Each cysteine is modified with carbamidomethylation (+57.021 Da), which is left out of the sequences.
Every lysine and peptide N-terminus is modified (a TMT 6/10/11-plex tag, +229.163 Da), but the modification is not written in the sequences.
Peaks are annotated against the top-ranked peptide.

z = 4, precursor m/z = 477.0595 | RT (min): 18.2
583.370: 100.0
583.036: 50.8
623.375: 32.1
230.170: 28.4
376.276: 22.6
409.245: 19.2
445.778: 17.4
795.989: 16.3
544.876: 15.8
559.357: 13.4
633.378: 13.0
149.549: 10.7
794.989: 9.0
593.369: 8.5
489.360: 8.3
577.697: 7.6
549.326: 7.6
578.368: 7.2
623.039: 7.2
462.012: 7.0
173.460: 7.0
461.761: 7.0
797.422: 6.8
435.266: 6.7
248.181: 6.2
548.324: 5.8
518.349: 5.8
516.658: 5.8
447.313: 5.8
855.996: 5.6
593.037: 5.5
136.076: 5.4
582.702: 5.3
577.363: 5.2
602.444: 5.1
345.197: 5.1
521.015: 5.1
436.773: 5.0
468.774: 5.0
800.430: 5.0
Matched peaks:
y1 +K 376.276
y2 +L 489.360
y3 +L 602.444
y5++ +KE 544.876
y7+++ +KD 521.015
b1 +D 345.197
b3++ +KD 409.245
b5+++ +KE 435.266
whole tag 230.170
Leading candidate: DKDKELLK (near certain)
Formula: C75[13C]16H157N15[15N]4O23
Monoisotopic mass: 1904.2118 Da
Explained intensity: 23%
Bond coverage: 5 of 7
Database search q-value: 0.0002
Protein match: Ubiquitin-like domain-containing CTD phosphatase 1 (UBLCP1, Q8WVY7)
Residues: 279-286
Taxon: Homo sapiens
Order not shown by the fragments: K2-D3, K4-E5

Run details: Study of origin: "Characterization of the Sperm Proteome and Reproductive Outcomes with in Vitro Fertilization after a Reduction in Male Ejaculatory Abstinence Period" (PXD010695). The sample under study is from Homo sapiens. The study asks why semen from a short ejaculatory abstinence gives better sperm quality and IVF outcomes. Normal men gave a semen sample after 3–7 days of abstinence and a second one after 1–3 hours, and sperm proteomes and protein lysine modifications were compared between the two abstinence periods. Sample details: material: sperm from semen; clinical group: normal. The digest was prepared with trypsin. MS/MS on Orbitrap Fusion, fragmentation by HCD.